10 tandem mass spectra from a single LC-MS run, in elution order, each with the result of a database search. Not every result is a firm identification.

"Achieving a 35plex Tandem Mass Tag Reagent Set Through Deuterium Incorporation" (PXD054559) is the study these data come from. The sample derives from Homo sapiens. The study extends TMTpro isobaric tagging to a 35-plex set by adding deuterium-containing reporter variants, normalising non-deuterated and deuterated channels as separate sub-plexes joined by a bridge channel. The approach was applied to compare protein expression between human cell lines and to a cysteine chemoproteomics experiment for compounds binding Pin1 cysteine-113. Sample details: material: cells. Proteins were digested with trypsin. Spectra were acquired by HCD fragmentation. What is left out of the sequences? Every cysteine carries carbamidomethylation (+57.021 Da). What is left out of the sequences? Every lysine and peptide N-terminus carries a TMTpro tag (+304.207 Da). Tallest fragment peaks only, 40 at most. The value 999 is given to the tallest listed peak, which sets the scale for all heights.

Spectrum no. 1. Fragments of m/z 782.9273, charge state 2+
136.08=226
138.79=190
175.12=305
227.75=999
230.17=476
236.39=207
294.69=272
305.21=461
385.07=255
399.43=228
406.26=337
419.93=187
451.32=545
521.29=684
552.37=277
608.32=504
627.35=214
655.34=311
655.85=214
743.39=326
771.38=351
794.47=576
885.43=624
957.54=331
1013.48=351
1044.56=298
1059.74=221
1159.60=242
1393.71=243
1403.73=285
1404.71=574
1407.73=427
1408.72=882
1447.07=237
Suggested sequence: TDSYNQTK (prob. 0.99)
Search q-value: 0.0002
Species: Homo sapiens
Fragment assignments: 136.08 is imm. Y, 305.21 is cleaved tag, 406.26 is b1, 451.32 is y1, 521.29 is b2, 552.37 is y2, 608.32 is b3, 743.39 is a4, 771.38 is b4, 794.47 is y4, 885.43 is b5, 957.54 is y5, 1013.48 is b6, 1044.56 is y6, 1159.60 is y7

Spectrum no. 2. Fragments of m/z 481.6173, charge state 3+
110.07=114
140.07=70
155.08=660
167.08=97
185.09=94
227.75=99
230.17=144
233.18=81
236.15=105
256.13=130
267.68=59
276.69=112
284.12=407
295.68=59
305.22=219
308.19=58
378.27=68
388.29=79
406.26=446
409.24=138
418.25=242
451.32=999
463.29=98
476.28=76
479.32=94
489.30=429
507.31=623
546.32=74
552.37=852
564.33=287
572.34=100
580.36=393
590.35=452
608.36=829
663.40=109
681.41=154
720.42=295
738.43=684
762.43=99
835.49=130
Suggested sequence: TTTPGETK (prob. 0.99)
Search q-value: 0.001
Species: Homo sapiens
Fragment assignments: 155.08 is internal PG, 256.13 is internal TPG, 267.68 is y2-H2O 2+, 276.69 is y2 2+, 284.12 is internal PGE, 305.22 is cleaved tag, 378.27 is a1, 406.26 is b1, 409.24 is y5-H2O 2+, 418.25 is y5 2+, 451.32 is y1, 479.32 is a2, 489.30 is b2-H2O, 507.31 is b2, 552.37 is y2, 580.36 is a3, 590.35 is b3-H2O, 608.36 is b3, 663.40 is y3-H2O, 681.41 is y3, 720.42 is y4-H2O, 738.43 is y4, 762.43 is b5, 835.49 is y5

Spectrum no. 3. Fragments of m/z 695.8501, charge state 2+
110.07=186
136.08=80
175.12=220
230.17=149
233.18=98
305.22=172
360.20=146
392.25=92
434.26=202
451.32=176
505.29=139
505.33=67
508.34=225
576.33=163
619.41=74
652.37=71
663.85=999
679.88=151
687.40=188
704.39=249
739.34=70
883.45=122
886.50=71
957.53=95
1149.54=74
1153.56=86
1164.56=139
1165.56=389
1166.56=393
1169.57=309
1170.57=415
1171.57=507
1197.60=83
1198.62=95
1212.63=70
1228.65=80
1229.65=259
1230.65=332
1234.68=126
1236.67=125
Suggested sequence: SLM[+15.9949]YSEANR (prob. 0.90)
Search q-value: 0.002
Species: Homo sapiens
Fragment assignments: 136.08 is imm. Y, 175.12 is y1, 305.22 is cleaved tag, 360.20 is y3, 392.25 is b1, 505.33 is b2, 652.37 is b3, 663.85 is parent-CH4SO 2+, 739.34 is y6

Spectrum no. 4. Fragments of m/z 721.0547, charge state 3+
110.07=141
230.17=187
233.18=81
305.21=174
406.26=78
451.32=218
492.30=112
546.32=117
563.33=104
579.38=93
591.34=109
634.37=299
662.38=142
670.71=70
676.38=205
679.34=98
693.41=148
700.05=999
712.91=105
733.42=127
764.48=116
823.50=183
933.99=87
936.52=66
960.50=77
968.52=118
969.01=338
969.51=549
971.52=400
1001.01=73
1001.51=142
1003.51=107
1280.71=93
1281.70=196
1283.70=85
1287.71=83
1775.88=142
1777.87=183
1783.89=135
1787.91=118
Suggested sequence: TNAAAM[+15.9949]NMGRPFQK (prob. 0.75); or TNAAAMNM[+15.9949]GRPFQK (prob. 0.20)
Species: Homo sapiens
Fragment assignments (top candidate): 305.21 is cleaved tag, 406.26 is b1, 451.32 is y1, 579.38 is y2, 591.34 is b3, 662.38 is b4, 733.42 is b5, 823.50 is y4, 1281.70 is y8

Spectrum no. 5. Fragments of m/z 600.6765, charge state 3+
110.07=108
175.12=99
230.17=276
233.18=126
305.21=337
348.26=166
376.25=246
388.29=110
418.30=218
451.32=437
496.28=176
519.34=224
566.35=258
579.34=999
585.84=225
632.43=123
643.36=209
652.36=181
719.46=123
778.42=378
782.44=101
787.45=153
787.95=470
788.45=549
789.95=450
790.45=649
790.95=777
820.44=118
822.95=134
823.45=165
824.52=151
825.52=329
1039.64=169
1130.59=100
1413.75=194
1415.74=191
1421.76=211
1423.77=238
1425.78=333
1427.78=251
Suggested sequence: LTLSM[+15.9949]RPDDK (prob. 0.99)
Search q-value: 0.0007
Species: Homo sapiens
Fragment assignments: 305.21 is cleaved tag, 418.30 is b1, 451.32 is y1, 519.34 is b2, 566.35 is y2, 579.34 is parent-CH4SO 3+, 632.43 is b3, 719.46 is b4, 778.42 is y4

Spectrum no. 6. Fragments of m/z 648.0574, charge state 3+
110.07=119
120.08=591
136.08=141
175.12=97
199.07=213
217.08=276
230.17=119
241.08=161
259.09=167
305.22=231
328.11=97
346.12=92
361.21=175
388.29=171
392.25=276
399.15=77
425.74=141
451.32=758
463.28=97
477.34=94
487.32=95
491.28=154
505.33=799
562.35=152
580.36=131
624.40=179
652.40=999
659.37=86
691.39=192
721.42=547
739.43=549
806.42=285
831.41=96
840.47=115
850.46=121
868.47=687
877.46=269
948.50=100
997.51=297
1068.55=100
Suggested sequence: AHTLILQPPSEK (prob. 0.60); or SPSKQAPGEK at M+1 (prob. 0.10)
Fragment assignments (top candidate): 110.07 is imm. H, 305.22 is cleaved tag, 451.32 is y1, 562.35 is y2-H2O, 580.36 is y2

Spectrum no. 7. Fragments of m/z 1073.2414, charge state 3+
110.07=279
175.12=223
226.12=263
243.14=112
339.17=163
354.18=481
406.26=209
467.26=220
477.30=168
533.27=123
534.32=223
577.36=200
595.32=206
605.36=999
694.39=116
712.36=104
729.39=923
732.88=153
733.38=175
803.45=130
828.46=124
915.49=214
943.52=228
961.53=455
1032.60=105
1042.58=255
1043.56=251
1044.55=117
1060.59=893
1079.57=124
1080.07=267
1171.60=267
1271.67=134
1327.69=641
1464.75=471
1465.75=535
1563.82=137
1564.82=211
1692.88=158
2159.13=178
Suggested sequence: TAGAPTGTVPQQLQVHGVQQSVPVTQER (prob. 0.99)
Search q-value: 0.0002
Species: Homo sapiens
Fragment assignments: 110.07 is imm. H, 175.12 is y1, 226.12 is internal PQ, 354.18 is internal PQQ, 406.26 is b1, 467.26 is internal PQQL, 477.30 is b2, 533.27 is y4, 534.32 is b3, 577.36 is a4, 595.32 is internal PQQLQ, 605.36 is b4, 694.39 is internal PQQLQV, 712.36 is y6-NH3, 729.39 is y6, 732.88 is y13 2+, 733.38 is y13 2+ isotope, 803.45 is b6, 828.46 is y7, 915.49 is y8, 943.52 is b8-H2O, 961.53 is b8, 1032.60 is a9, 1042.58 is b9-H2O, 1060.59 is b9, 1079.57 is y19 2+, 1080.07 is y19 2+ isotope, 1171.60 is y10, 1327.69 is y12, 1464.75 is y13, 1465.75 is y13 isotope, 1563.82 is y14, 1564.82 is y14 isotope

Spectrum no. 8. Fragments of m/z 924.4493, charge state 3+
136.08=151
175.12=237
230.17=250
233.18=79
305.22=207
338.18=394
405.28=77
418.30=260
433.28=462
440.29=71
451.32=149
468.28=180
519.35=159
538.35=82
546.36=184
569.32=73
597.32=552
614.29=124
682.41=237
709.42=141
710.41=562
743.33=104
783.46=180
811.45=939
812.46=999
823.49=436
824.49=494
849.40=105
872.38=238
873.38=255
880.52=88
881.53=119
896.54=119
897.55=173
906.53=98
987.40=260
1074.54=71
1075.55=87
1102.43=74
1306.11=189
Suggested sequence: QIYYSDKYDDEEFEYR (prob. 0.99)
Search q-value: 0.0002
Species: Homo sapiens
Fragment assignments: 136.08 is imm. Y, 175.12 is y1, 305.22 is cleaved tag, 338.18 is y2, 405.28 is a1, 433.28 is b1, 546.36 is b2, 614.29 is y4, 709.42 is b3, 743.33 is y5, 849.40 is y10 2+, 872.38 is y6, 873.38 is y6 isotope, 987.40 is y7, 1074.54 is b6, 1075.55 is b6 isotope, 1102.43 is y8

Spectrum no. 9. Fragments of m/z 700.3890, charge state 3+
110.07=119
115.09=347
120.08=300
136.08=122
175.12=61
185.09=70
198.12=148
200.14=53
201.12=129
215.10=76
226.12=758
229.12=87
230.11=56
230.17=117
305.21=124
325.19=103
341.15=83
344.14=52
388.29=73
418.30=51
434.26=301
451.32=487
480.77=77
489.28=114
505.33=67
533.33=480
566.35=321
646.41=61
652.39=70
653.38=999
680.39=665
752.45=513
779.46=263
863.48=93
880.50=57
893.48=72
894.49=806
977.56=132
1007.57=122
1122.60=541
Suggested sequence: EVFVDIDPQVSDK (prob. 0.99)
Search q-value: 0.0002
Species: Homo sapiens
Fragment assignments: 120.08 is imm. F, 198.12 is internal PQ-CO, 201.12 is internal DI-CO, 215.10 is internal VD, 226.12 is internal PQ, 229.12 is internal DI, 305.21 is cleaved tag, 325.19 is internal PQV, 341.15 is internal DPQ, 344.14 is internal DID, 434.26 is b1, 451.32 is y1, 480.77 is y6-NH3 2+, 489.28 is y6 2+, 505.33 is a2, 533.33 is b2, 566.35 is y2, 652.39 is a3, 653.38 is y3, 680.39 is b3, 752.45 is y4, 779.46 is b4, 863.48 is y5-NH3, 880.50 is y5, 894.49 is b5, 977.56 is y6, 1007.57 is b6, 1122.60 is b7

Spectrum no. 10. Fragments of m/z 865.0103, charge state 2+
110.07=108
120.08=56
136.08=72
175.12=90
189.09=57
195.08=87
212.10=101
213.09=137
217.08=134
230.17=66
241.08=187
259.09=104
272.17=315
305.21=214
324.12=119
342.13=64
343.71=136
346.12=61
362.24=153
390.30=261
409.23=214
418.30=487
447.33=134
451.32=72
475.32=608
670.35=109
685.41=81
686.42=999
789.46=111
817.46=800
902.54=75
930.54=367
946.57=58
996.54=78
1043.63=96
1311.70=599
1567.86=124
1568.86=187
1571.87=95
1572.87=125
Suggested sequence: LPAFGGVIPATEPR (prob. 0.90)
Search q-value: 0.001
Species: Homo sapiens
Fragment assignments: 120.08 is imm. F, 175.12 is y1, 272.17 is y2, 305.21 is cleaved tag, 390.30 is a1, 418.30 is b1, 670.35 is y6, 946.57 is b7, 996.54 is y10, 1311.70 is y13